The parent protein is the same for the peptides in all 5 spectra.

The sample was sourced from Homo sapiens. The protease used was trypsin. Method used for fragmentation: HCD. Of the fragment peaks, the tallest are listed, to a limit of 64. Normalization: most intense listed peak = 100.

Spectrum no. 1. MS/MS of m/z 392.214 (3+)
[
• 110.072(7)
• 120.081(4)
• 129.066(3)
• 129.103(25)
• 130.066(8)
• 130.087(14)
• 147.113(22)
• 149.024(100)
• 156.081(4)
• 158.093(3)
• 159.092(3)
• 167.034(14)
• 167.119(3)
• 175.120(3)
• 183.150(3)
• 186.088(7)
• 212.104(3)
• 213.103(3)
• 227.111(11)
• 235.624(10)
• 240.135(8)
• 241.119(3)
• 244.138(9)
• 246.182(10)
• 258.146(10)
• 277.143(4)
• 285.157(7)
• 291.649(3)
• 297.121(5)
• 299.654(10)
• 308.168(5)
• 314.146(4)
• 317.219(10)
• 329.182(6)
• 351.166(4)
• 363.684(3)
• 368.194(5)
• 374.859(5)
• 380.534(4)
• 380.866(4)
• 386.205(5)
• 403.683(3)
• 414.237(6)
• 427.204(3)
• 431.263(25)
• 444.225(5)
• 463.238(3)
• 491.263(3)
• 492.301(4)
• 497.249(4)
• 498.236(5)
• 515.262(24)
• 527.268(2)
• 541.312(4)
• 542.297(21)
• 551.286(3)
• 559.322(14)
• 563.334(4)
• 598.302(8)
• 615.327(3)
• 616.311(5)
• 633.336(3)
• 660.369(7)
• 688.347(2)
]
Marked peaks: 147.11 y1 +K, 246.18 y2 +V, 317.22 y3 +A, 431.26 y4 +N, 559.32 y5 +Q, 660.37 y6 +T, 258.15 b2 +KE, 444.23 b3 +W, 515.26 b4 +A, 616.31 b5 +T, 129.10 y1-18, 130.09 y1-17, 414.24 y4-17, 542.30 y5-17, 240.14 b2-18, 241.12 b2-17, 427.20 b3-17, 497.25 b4-18, 498.24 b4-17, 598.30 b5-18, 299.65 b5-18^2, 363.68 b6-18^2, 158.09 int NA-28, 186.09 int NA, 285.16 int NAV, 314.15 int QNA, 159.09 Imm-W
Likeliest peptide: KEWATQNAVK (almost certain, 99%)

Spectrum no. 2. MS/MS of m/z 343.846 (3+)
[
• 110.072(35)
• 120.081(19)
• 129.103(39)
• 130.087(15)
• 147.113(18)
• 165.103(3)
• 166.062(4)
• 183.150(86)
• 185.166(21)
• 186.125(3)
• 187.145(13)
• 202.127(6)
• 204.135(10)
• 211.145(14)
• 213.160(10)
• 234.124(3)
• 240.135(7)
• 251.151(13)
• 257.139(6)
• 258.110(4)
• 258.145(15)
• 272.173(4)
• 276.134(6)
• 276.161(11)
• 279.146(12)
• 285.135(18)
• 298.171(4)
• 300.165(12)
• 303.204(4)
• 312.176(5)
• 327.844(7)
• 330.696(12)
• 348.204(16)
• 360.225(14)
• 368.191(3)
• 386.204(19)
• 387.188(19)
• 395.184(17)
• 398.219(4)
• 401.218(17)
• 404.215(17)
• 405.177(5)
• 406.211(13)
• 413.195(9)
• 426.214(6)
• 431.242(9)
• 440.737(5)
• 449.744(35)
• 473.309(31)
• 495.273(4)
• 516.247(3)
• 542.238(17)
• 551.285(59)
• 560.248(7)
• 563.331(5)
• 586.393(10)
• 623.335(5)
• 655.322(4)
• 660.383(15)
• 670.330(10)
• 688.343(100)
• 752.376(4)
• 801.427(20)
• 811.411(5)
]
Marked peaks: 147.11 y1 +K, 404.22 y3 +QE, 551.29 y4 +F, 688.34 y5 +H, 801.43 y6 +I, 401.22 y6^2, 449.74 y7^2 +P, 300.17 y7^3, 129.10 y1-18, 130.09 y1-17, 258.15 y2-18, 386.20 y3-18, 387.19 y3-17, 670.33 y5-18, 440.74 y7-18^2, 183.15 int PI-28, 211.15 int PI, 251.15 int IH, 257.14 int HF-28, 258.11 int QE, 276.13 int FQ, 285.14 int HF, 348.20 int PIH, 398.22 int IHF, 405.18 int FQE, 413.20 int HFQ, 495.27 int PIHF, 542.24 int HFQE, 623.34 int PIHFQ, 752.38 int PIHFQE, 110.07 Imm-H, 120.08 Imm-F
Likeliest peptide: MPIHFQEK (almost certain, 99%)

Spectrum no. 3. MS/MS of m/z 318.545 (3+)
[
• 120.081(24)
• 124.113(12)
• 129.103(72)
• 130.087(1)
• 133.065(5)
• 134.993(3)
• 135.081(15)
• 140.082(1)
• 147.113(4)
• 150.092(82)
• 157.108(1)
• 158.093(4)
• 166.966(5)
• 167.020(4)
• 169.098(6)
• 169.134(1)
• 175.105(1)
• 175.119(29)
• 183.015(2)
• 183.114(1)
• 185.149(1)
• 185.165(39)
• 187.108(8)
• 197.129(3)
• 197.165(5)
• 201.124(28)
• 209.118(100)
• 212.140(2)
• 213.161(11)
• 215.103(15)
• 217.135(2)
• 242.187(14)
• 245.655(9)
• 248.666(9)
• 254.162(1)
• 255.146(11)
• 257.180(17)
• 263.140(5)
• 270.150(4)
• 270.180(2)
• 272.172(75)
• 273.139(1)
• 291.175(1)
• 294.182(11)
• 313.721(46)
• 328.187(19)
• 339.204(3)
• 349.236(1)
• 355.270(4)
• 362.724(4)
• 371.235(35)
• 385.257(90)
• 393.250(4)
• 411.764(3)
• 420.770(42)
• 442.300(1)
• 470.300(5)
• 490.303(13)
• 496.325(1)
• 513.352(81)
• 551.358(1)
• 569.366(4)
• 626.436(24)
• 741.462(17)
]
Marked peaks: 175.12 y1 +R, 272.17 y2 +P, 385.26 y3 +I, 513.35 y4 +K, 257.18 y4^2, 626.44 y5 +L, 313.72 y5^2, 741.46 y6 +D, 371.24 y6^2, 420.77 y7^2 +V, 213.16 b2 +LV, 328.19 b3 +D, 569.37 b5 +LK, 157.11 y1-18, 158.09 y1-17, 254.16 y2-18, 255.15 y2-17, 496.33 y4-17, 248.67 y4-17^2, 362.72 y6-17^2, 411.76 y7-18^2, 551.36 b5-18, 185.17 a2, 187.11 int VD-28, 215.10 int VD, 242.19 int LK, 355.27 int LKI, 470.30 int DLKI
Likeliest peptide: LVDLKIPR (almost certain, 99%)

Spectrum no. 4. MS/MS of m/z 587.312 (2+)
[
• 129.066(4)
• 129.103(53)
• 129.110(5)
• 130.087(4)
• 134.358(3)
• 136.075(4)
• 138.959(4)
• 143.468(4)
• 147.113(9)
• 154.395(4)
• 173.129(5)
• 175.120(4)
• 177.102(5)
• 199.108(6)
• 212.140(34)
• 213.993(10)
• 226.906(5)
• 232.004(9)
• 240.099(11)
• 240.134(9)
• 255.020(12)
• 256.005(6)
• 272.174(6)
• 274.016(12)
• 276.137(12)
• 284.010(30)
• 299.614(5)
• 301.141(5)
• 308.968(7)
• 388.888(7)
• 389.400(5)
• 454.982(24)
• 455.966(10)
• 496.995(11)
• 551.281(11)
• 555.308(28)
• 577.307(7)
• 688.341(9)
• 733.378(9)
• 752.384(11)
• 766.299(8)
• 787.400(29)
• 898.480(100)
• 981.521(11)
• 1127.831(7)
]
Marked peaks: 147.11 y1 +K, 551.28 y4 +FQE, 688.34 y5 +H, 898.48 y7 +PI, 276.14 b2 +KM[+15.9949], 129.10 y1-18, 130.09 y1-17, 981.52 y8-64, 212.14 b2-64, 752.38 b6-18, 555.31 parent-64^2
Likeliest peptide: KM[+15.9949]PIHFQEK (almost certain, 98%)

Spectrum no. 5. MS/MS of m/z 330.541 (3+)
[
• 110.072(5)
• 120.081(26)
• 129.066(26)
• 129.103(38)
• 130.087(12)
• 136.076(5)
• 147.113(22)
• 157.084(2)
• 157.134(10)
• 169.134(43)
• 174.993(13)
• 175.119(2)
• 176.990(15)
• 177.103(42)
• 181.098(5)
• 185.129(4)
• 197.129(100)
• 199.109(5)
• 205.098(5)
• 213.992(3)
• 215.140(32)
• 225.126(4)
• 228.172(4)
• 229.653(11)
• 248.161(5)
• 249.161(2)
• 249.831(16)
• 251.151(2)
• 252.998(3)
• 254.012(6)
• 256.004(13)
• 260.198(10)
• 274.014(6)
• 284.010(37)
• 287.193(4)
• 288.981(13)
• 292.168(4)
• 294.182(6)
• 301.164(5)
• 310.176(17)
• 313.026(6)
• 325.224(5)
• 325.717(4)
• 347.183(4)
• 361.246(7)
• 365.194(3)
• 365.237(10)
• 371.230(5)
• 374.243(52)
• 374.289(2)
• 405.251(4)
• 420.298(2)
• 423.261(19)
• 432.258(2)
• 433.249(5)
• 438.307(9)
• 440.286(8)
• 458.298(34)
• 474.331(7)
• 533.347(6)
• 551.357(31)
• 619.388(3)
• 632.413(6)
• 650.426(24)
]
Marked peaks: 147.11 y1 +K, 310.18 y2 +Y, 423.26 y3 +L, 551.36 y4 +K, 650.43 y5 +V, 325.72 y5^2, 374.24 y6^2 +P, 249.83 y6^3, 129.10 y1-18, 130.09 y1-17, 292.17 y2-18, 405.25 y3-18, 533.35 y4-18, 225.13 b2-18, 215.14 a2, 325.22 int PVK, 438.31 int IPVK, 136.08 Imm-Y
Likeliest peptide: EIPVKLYK (almost certain, 99%)

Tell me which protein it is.
Coiled-coil domain-containing protein 83 (CCDC83, Q8IWF9).

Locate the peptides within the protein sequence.
KEWATQNAVK (196-205), LVDLKIPR (258-265), KMPIHFQEK (379-387), MPIHFQEK (380-387), EIPVKLYK (388-395).

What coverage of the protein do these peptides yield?
35 of 413 residues; coverage 8%.